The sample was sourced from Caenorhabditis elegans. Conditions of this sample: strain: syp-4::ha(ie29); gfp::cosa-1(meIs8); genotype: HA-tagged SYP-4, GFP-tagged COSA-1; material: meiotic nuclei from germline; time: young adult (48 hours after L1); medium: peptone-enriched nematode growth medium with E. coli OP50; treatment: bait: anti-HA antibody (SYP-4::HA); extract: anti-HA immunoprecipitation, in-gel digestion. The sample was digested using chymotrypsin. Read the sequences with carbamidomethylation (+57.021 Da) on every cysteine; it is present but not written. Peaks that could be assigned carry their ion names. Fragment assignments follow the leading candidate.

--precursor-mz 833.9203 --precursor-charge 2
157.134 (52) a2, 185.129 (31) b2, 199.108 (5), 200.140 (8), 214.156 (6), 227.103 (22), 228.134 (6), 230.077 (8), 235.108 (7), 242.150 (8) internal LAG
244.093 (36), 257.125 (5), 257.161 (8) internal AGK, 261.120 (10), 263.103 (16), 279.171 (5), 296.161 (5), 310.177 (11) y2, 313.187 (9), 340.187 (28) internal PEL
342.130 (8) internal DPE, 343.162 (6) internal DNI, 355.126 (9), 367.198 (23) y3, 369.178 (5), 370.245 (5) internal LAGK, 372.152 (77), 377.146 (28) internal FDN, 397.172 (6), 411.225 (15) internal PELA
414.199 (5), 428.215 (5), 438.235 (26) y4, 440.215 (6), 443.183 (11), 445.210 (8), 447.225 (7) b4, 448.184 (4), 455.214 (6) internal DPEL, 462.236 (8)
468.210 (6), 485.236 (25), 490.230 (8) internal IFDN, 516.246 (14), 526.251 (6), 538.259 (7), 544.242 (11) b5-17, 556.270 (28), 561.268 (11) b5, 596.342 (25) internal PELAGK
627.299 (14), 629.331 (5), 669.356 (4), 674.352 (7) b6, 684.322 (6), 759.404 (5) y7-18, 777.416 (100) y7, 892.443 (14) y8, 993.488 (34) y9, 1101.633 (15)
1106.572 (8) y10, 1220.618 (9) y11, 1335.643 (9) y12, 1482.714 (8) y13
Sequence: AIFDNITDPELAGKY
Confidence: 99%
Other candidates: none in contention
Molecular formula: C76H115N17O25; Calculated monoisotopic mass: 1665.8250 Da; Matched intensity: 55%; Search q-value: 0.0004; Source protein: Probable arginine kinase F46H5.3 (F46H5.3, Q10454); Position in protein: 194-208; Organism: Caenorhabditis elegans; Measured neutral mass: 1665.826 Da; Termini: one end was not made by the enzyme; Stretches of unproven order: A1-I2, P9-L11, K14-Y15